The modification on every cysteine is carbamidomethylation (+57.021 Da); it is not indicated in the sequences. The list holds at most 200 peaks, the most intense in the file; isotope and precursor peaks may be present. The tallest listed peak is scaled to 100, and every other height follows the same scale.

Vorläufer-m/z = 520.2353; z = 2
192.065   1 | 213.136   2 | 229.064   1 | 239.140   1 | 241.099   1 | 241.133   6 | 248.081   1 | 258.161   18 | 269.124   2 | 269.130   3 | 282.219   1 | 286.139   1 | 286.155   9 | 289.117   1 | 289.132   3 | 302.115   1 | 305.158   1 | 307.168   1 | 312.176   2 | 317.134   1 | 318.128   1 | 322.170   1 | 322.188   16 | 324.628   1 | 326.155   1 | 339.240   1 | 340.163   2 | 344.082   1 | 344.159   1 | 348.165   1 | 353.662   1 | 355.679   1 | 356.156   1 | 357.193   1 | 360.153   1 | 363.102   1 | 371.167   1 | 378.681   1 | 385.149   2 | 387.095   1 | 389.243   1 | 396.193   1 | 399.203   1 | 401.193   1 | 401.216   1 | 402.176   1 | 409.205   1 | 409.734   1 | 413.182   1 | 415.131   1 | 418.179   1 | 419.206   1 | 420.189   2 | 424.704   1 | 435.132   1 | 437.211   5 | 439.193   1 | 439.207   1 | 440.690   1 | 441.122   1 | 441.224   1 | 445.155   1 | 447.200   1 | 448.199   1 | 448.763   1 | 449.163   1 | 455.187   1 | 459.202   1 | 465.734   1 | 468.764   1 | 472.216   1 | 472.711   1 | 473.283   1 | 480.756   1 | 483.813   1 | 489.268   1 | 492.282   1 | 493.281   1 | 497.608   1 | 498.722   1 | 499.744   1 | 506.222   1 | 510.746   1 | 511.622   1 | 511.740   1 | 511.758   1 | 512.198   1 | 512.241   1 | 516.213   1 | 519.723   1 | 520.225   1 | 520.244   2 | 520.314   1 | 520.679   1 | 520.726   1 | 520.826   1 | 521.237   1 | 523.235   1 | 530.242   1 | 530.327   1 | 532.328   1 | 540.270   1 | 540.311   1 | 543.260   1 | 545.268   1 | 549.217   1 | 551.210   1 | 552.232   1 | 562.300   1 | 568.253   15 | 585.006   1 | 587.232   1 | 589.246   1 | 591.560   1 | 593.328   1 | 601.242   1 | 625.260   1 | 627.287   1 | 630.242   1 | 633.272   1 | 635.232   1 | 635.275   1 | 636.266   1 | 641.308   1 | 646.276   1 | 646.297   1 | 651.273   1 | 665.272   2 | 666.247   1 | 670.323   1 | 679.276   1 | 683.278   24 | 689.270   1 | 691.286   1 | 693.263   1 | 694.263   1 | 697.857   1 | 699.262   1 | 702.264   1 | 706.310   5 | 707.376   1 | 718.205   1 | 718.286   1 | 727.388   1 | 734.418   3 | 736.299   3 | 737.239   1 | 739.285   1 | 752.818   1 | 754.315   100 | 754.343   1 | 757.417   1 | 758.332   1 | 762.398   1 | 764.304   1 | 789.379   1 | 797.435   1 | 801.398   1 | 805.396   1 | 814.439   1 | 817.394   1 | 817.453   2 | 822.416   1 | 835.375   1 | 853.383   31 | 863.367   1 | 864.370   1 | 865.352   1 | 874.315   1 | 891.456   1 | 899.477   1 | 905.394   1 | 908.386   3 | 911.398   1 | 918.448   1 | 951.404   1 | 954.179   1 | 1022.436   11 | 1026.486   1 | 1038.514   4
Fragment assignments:
258.161,a2
286.139,internal-VAD
286.155,b2
305.158,y2-NH3
322.188,y2
357.193,b3
419.206,y3-H2O
420.189,y3-NH3
437.211,y3
472.216,b4
568.253,y4
665.272,y5-H2O
666.247,y5-NH3
683.278,y5
718.286,b6
736.299,y6-H2O
754.315,y6
835.375,y7-H2O
853.383,y7
865.352,b7
Leading candidate: WVADMDFR
Estimated probability: 99%
Molecular formula: C47H66N12O13S; Mass error: -3.1 ppm; Backbone bonds with an ion: 7 of 7; Peptide ends: one end was not made by the enzyme; Stretches of unproven order: none

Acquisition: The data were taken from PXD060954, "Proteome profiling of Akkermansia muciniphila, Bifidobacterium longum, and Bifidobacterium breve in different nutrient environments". Organism(s): Akkermansia muciniphila ATCC BAA-835. The sample: strain: ATCC BAA-835; treatment: monoculture; medium: BHI base medium; material: cell pellet; time: 24 h. Peptides were produced with trypsin as the protease. Instrument of acquisition: timsTOF Pro.